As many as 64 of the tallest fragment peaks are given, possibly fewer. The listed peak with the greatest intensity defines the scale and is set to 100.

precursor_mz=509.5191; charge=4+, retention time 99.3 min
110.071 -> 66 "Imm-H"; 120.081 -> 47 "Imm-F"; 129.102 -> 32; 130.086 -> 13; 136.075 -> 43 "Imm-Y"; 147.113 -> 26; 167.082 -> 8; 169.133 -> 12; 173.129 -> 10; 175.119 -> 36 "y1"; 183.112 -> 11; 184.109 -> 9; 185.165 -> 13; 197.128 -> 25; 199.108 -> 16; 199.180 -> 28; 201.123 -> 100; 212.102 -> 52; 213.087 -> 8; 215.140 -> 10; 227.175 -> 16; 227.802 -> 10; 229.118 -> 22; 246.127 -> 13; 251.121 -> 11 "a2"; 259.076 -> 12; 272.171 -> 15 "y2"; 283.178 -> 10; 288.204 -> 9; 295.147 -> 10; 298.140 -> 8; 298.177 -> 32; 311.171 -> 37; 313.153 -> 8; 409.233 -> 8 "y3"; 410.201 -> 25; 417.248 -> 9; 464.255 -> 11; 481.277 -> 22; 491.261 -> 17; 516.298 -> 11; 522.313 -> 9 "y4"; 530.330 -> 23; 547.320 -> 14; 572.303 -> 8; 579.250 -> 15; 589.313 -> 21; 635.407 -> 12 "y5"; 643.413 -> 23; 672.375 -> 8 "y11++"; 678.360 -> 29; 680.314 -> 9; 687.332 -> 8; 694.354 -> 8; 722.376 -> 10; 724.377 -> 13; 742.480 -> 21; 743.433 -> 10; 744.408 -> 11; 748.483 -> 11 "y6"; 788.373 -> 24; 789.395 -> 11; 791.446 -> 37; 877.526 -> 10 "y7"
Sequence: MFYHISLEHEILLHPR, firm, 99%
Mods: none; Elemental formula: C95H143N25O23S; Calculated mass: 2034.0509 Da; Precursor error: -1.8 ppm; Bond coverage: 8 of 15; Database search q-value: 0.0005; Precursor neutral mass: 2034.047 Da

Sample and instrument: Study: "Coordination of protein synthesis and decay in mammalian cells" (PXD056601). The sample is from Mus musculus. Digestion was done with trypsin. The instrument was Orbitrap Exploris 480, and the fragmentation method was HCD.